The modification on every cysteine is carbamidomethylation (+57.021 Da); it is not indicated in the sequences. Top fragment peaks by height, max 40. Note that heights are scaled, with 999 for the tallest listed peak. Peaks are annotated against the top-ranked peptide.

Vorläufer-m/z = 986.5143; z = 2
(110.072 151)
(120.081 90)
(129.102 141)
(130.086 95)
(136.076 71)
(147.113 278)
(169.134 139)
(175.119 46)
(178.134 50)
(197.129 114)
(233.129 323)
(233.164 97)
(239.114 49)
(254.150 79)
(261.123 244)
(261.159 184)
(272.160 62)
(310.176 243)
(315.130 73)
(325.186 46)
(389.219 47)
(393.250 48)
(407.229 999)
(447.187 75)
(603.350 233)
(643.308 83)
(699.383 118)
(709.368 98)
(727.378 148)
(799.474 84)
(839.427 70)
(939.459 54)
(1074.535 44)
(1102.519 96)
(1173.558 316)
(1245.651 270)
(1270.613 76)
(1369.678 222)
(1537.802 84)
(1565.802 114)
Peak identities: y(1) at 147.113; y(2) at 310.176; y(3) at 407.229; y(5) at 603.350; y(7) at 799.474; y(11) at 1245.651; b(2) at 261.159; b(6) at 727.378; b(8) at 939.459; b(9) at 1102.519; b(10) at 1173.558; b(11) at 1270.613; b(12) at 1369.678; b(14) at 1565.802; y(1)-H2O at 129.102; y(1)-NH3 at 130.086; y(3)-H2O at 389.219; b(6)-H2O at 709.368; a(2) at 233.164; a(6) at 699.383; a(14) at 1537.802; int. PV-CO at 169.134; int. PV at 197.129; int. PY-CO at 233.129; int. TH at 239.114; int. PY at 261.123; int. PVPV at 393.250; int. PDYA at 447.187; int. PDYAPV at 643.308; imm. H at 110.072; imm. F at 120.081; imm. Y at 136.076
Sequence: LFVETHPDYAPVPVPYK
Probability: 0.99
PTMs: none | Molecular formula: C96H138N20O25 | Backbone bonds with an ion: 10 of 16 | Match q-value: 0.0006 | Taxon: Spodoptera frugiperda

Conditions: Species listed for the study: Spodoptera frugiperda and Trichoplusia ni. Sample details: strain: Sf21; material: cells; extract: tryptic peptides, high pH reversed-phase prefractionated; method: MaxQuant Andromeda peak list, HCD FTMS. Protein digestion was performed with trypsin. Charge deconvolution was applied to those fragments whose charge was readable.